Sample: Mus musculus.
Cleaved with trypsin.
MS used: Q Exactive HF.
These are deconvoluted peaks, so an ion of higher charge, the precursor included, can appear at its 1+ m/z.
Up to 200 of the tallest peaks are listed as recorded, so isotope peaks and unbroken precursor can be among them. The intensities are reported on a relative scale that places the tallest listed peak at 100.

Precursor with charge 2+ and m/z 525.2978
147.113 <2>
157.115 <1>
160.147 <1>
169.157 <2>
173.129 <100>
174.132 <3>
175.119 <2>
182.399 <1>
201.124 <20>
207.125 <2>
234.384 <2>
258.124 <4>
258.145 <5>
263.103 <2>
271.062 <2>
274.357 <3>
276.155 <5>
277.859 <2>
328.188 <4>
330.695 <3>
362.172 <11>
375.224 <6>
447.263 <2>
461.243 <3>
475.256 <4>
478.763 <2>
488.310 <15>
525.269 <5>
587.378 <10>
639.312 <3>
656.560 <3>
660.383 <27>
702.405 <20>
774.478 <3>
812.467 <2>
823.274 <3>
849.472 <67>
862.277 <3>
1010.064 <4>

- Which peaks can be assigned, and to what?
  y(1) +K	147.113
y(2) +E	276.155
y(3) +V	375.224
y(4) +L	488.310
y(5) +V	587.378
y(6) +D	702.405
y(7) +F	849.472
b(2) +SL	201.124
y(2)-H2O	258.145
a(2)	173.129
int. FD	263.103
int. DVL	328.188
int. FDV	362.172
int. LFDV	475.256
a(2) 13C	174.132

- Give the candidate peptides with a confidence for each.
  SLFDVLVEK (prob. 99%)